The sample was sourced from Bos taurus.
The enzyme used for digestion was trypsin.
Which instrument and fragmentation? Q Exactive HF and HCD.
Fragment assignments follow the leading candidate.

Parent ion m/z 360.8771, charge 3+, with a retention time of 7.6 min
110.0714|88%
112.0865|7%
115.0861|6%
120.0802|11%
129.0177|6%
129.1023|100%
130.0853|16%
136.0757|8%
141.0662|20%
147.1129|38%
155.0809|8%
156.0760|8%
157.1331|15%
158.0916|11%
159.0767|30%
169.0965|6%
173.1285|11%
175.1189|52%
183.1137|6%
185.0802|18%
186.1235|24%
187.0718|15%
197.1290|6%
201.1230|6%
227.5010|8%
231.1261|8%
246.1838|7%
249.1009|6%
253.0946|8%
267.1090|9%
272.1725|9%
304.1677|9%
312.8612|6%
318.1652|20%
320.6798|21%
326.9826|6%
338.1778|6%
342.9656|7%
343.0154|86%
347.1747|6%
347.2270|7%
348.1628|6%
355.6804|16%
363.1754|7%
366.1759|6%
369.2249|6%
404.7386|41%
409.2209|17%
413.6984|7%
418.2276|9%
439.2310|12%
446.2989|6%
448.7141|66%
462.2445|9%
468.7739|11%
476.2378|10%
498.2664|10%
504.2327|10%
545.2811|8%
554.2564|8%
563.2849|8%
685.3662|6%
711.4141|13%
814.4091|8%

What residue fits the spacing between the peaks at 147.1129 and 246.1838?
Here the gap is 99.0709, a match for valine (V) with its residue mass of 99.0684.

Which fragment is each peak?
- imm. H, 110.07
- y1-H2O, 129.10
- y1-NH3, 130.09
- y1, 147.11
- y2, 246.18
- y9^3, 312.86
- b7^2, 318.17
- y3, 347.23
- int(PGAH), 363.18
- y8^2, 404.74
- b5-H2O, 409.22
- b9^2, 418.23
- y4, 446.30
- int(PGAHV), 462.24
- b6, 498.27
- y7, 711.41

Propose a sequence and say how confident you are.
SGKPGAHVTVK, probability 99%